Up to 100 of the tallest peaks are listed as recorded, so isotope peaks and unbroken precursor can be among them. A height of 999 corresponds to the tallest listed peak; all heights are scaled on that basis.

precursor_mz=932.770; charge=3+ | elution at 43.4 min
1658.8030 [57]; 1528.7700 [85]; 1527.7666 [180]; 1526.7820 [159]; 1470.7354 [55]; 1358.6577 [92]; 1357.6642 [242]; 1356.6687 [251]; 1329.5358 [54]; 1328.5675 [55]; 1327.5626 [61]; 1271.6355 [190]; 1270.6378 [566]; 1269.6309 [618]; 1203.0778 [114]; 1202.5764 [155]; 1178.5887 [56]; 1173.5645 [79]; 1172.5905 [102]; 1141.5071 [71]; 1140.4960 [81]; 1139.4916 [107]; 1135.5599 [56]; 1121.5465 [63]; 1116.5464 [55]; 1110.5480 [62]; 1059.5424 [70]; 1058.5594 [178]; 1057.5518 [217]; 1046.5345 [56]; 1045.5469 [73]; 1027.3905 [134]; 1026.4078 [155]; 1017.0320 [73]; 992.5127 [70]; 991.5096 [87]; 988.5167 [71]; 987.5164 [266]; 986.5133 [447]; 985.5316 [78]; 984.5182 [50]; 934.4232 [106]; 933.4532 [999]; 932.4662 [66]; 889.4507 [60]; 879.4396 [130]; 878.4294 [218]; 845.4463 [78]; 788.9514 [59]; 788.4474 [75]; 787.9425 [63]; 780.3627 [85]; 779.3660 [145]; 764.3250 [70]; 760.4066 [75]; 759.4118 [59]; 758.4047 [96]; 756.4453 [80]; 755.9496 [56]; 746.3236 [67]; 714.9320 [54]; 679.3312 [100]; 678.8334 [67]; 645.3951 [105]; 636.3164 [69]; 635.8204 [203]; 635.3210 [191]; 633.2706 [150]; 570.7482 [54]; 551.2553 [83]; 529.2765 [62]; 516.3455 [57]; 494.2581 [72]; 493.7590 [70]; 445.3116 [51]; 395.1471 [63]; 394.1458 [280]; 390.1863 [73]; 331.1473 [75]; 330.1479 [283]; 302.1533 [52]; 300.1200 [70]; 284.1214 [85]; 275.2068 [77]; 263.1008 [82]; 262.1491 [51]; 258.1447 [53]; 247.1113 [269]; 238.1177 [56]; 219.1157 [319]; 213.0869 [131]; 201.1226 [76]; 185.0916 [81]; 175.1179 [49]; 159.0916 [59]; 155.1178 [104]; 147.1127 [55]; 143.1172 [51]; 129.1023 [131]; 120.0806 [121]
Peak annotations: 147.1127 is y1 +K | 275.2068 is y2 +K | 445.3116 is y4 +GI | 516.3455 is y5 +A | 645.3951 is y6 +E | 760.4066 is y7 +D | 889.4507 is y8 +E | 986.5133 is y9 +P | 493.7590 is y9(2+) | 1057.5518 is y10 +A | 529.2765 is y10(2+) | 1172.5905 is y11 +D | 1269.6309 is y12 +P | 635.3210 is y12(2+) | 1356.6687 is y13 +S | 678.8334 is y13(2+) | 1526.7820 is y15 +GL | 247.1113 is b2 +M[+15.9949]V | 394.1458 is b3 +M[+15.9949] | 764.3250 is b6 +PSW | 1026.4078 is b8 +FD | 1139.4916 is b9 +L | 1327.5626 is b11 +MG | 129.1023 is y1-H2O | 330.1479 is b3-CH4SO | 219.1157 is a2 | 185.0916 is internal-PS | 201.1226 is internal-LS | 213.0869 is internal-PD | 258.1447 is internal-GLS | 263.1008 is internal-FD | 284.1214 is internal-PDA | 300.1200 is internal-SPD | 302.1533 is internal-LMG | 633.2706 is internal-PSWFD | 120.0806 is imm F | 159.0916 is imm W | 395.1471 is b3 iso1 | 494.2581 is y9(2+) iso1 | 635.8204 is y12(2+) iso1 | 636.3164 is y12(2+) iso2 | 679.3312 is y13(2+) iso1 | 987.5164 is y9 iso1 | 988.5167 is y9 iso2 | 1058.5594 is y10 iso1 | 1140.4960 is b9 iso1 | 1141.5071 is b9 iso2 | 1270.6378 is y12 iso1 | 1271.6355 is y12 iso2 | 1328.5675 is b11 iso1 | 1357.6642 is y13 iso1 | 1358.6577 is y13 iso2
Best match: M[+15.9949]VM[+15.9949]PSWFDLMGLSPDAPEDEAGIKK (confidence 99%)
Mods: oxidation on M1 and oxidation on M3 | Molecular formula: C123H190N28O40S3 | Calculated monoisotopic mass: 2795.2856 Da | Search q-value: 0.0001 | Protein match: Acyl-protein thioesterase 2 (LYPLA2, O95372) | Protein positions: 70-94 | Precursor neutral mass: 2795.288 Da

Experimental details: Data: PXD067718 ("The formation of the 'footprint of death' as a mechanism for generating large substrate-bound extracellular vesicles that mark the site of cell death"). The sample comes from Homo sapiens. The sample was digested using trypsin. Fragment spectra were generated by HCD and measured on Orbitrap Eclipse.